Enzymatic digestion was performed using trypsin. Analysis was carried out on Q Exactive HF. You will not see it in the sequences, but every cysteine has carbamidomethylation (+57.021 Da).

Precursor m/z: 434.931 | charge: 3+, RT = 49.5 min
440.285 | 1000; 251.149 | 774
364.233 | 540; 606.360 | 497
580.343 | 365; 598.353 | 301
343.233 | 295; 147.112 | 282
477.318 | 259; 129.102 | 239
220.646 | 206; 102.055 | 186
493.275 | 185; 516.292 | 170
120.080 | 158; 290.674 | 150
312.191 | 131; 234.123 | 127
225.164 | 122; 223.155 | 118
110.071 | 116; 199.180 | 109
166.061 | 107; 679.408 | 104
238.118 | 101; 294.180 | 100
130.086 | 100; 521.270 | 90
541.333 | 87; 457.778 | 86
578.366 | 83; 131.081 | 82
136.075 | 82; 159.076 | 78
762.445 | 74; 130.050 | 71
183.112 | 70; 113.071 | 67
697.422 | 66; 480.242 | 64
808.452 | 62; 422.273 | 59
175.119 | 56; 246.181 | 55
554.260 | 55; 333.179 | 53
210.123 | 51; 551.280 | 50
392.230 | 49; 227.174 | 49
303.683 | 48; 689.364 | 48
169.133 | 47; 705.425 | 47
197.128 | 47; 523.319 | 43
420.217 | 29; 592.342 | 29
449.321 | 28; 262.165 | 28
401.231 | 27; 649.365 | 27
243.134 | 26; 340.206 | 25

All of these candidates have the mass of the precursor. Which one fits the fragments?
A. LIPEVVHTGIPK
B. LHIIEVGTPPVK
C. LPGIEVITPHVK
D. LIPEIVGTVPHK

B, which is LHIIEVGTPPVK.

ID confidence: firm, 99%
Assigned peaks: 147.112 y1, 246.181 y2, 343.233 y3, 440.285 y4, 220.646 y4++, 541.333 y5, 598.353 y6, 697.422 y7, 251.149 b2, 364.233 b3, 477.318 b4, 606.360 b5, 303.683 b5++, 705.425 b6, 762.445 b7, 129.102 y1-H2O, 130.086 y1-NH3, 422.273 y4-H2O, 523.319 y5-H2O, 262.165 y5-H2O++, 580.343 y6-H2O, 290.674 y6-H2O++, 679.408 y7-H2O, 340.206 y7-H2O++, 808.452 y8-H2O, 223.155 a2, 449.321 a4, 578.366 a5, 131.081 int GT-CO, 159.076 int GT, 169.133 int PV-CO, 197.128 int PV, 199.180 int II-CO, 227.174 int II, 243.134 int IE, 294.180 int PPV, 493.275 int HIIE, 102.055 imm(E), 110.071 imm(H)